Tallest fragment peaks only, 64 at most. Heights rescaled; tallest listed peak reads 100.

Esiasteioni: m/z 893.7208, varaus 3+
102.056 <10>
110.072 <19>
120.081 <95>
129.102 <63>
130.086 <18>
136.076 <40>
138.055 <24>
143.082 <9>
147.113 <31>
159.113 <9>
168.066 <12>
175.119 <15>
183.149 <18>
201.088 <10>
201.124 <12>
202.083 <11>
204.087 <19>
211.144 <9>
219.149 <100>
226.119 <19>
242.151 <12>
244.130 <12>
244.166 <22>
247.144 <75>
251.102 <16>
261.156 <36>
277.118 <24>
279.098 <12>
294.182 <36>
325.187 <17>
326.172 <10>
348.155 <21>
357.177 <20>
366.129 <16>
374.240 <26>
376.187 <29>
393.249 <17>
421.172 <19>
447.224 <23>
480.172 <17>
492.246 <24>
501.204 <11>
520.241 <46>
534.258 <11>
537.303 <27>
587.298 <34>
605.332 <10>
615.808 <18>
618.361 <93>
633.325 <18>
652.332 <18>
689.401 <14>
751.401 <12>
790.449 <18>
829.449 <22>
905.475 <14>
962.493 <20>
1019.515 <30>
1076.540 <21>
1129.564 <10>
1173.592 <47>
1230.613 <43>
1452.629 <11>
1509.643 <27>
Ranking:
- VFEAMNSYDLGC(cys)GPGGGDTAPQVFK: 0.90
Calculated mass: 2678.1451 Da | Precursor mass error: -1.7 ppm | Intensity explained: 70% | Bonds covered: 18 of 24 | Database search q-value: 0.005 | Precursor neutral mass: 2678.141 Da | Order not shown by the fragments: V1-F2, M5-L10
Interpreted peaks: 219.149 a2 | 120.081 imm F | 618.361 y5 | 247.144 b2 | 129.102 y1-H2O | 1173.592 y12 | 1230.613 y13 | 136.076 imm Y | 294.182 y2 | 261.156 y4(2+) | 587.298 y12(2+) | 147.113 y1 | 1019.515 y10 | 376.187 b3 | 1509.643 y15 | 277.118 int. FE | 447.224 b4 | 1076.540 y11 | 348.155 int. FEA | 962.493 y9 | 226.119 int. PQ | 790.449 y7 | 130.086 y1-NH3 | 615.808 y13(2+) | 325.187 int. PQV | 393.249 y3 | 480.172 int. NSYD | 366.129 int. SYD | 251.102 int. SY | 689.401 y6 | 905.475 y8 | 279.098 int. YD | 1452.629 y14 | 202.083 int. NS | 102.056 imm E | 201.088 int. EA

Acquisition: Protease used: trypsin. Analysis was carried out on Q Exactive HF-X.